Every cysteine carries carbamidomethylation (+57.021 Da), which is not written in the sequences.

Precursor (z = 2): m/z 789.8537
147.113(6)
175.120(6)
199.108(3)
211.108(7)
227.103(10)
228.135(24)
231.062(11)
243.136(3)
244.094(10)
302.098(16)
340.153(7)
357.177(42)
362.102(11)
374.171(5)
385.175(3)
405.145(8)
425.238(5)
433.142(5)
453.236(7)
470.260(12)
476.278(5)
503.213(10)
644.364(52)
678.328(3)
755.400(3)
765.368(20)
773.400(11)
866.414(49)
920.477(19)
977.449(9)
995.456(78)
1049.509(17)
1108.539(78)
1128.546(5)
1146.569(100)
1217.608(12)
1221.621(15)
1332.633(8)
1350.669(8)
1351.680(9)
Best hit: MN(deam)DAPEFEPASELK
Probability correct: 98%
Formula: C68H103N15O26S
Bond coverage: 9 of 13
Organism: Trichoplusia ni
Precursor neutral mass: 1577.693 Da
Explained peaks: 147.113 (y1), 302.098 (int N(deam)DA), 362.102 (b3), 374.171 (int PEF), 385.175 (int EPAS), 405.145 (a4), 433.142 (b4), 476.278 (y4), 503.213 (int PEFE), 644.364 (y6), 755.400 (y7-H2O), 773.400 (y7), 920.477 (y8), 1049.509 (y9), 1128.546 (y10-H2O), 1146.569 (y10), 1217.608 (y11), 1332.633 (y12)

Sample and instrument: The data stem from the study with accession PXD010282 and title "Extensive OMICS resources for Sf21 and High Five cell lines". Species listed for the study: Spodoptera frugiperda and Trichoplusia ni. The sample: strain: High Five; material: cells; extract: tryptic peptides, high pH reversed-phase prefractionated; method: MaxQuant Andromeda peak list, HCD FTMS. The peptides come from proteins digested with trypsin. Fragments with a clear isotope pattern were recalculated as singly charged ions.